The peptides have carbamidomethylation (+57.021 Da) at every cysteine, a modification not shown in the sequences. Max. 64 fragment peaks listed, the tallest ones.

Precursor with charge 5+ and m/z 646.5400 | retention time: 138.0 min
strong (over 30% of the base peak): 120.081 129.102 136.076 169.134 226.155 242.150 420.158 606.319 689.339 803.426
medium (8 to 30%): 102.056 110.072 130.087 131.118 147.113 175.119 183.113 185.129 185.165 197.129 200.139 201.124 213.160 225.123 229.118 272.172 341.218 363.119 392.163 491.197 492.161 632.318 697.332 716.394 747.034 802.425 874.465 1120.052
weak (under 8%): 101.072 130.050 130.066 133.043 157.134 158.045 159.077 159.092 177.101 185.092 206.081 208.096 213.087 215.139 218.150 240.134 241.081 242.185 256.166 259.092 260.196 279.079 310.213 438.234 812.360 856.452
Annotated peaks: {"147.113": "y1 +K", "260.196": "y2 +L", "697.332": "y5 +NCY", "812.360": "y6 +D", "1120.052": "y18²⁺", "747.034": "y18³⁺", "242.150": "b2 +LQ", "341.218": "b3 +V", "129.102": "y1-H2O", "130.087": "y1-NH3", "242.185": "y2-H2O", "225.123": "b2-NH3", "101.072": "immonium Q", "102.056": "immonium E", "133.043": "immonium C(cam)", "136.076": "immonium Y"}
Putative peptide: LQVLDPVPKPVIKIEKIEDM(+15.99)DDNCYLK (confidence 0.90)
PTMs: oxidation on M20
Elemental formula: C144H238N34O45S2
Explained intensity: 29%
Cleavages seen: 7 of 26
Order not fixed by the main ion series: L1-Q2, L4-K9, P10-D21, N23-Y25

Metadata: Source species: Homo sapiens. Sample details: material: peripheral blood mononuclear cells; treatment: untreated control; extract: nuclear proteins; method: Q Exactive LC-MS/MS. Proteins were cut into peptides with trypsin. Fragmentation | HCD.